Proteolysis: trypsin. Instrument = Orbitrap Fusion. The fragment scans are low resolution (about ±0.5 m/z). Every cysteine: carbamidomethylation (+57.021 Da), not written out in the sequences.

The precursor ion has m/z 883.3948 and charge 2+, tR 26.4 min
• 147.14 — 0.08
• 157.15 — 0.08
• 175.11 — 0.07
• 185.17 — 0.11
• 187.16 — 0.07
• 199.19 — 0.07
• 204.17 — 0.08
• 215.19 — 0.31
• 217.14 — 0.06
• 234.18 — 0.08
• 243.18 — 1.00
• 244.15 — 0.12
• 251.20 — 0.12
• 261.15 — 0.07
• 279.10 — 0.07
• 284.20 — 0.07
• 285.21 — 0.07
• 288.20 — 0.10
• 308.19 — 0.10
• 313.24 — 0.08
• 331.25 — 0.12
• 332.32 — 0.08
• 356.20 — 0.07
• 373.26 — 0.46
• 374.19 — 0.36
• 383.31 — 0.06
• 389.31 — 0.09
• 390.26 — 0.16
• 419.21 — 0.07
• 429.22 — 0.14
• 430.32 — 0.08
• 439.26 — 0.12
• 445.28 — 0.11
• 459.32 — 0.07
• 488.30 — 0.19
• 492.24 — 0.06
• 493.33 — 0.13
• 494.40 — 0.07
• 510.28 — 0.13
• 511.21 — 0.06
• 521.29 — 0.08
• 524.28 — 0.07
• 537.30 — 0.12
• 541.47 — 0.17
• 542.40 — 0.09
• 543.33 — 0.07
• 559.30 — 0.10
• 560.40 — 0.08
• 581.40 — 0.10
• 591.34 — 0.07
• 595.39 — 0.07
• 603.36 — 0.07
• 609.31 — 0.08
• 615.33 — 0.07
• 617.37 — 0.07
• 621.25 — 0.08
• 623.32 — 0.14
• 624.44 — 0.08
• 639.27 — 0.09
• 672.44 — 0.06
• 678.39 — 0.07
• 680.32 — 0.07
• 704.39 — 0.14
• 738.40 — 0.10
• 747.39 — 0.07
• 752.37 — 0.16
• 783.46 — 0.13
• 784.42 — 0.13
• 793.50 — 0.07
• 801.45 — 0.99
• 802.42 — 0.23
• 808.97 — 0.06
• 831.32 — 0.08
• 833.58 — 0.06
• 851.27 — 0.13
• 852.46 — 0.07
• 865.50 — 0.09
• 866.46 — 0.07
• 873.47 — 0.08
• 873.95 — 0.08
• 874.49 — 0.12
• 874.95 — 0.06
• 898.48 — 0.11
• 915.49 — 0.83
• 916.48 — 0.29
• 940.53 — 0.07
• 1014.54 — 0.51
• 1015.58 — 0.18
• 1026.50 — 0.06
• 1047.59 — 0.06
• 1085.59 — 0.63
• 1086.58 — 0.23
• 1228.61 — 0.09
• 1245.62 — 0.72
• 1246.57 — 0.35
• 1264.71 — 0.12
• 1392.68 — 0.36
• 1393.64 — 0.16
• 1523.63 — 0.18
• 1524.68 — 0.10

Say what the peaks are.
147.14 [y1], 373.26 [y3], 488.30 [y4], 617.37 [y5], 704.39 [y6], 801.45 [y7], 915.49 [y8], 1014.54 [y9], 1085.59 [y10], 1245.62 [y11], 623.32 [y11^2], 1392.68 [y12], 1523.63 [y13], 243.18 [b2], 521.29 [b4], 752.37 [b6], 1393.64 [b12], 783.46 [y7-H2O], 784.42 [y7-NH3], 898.48 [y8-NH3], 1228.61 [y11-NH3], 215.19 [a2], 493.33 [a4], 874.49 [p-H2O^2], 802.42 [y7+i], 916.48 [y8+i], 1015.58 [y9+i], 1086.58 [y10+i], 1246.57 [y11+i], 1524.68 [y13+i]

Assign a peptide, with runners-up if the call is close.
IEMFCAVNPSEDPEK
ID confidence: almost certain, 99%

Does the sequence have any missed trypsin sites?
The peptide contains none.

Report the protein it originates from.
UPF0201 protein Nmar_1779 (Nmar_1779, A9A3X5), residues 10 to 24.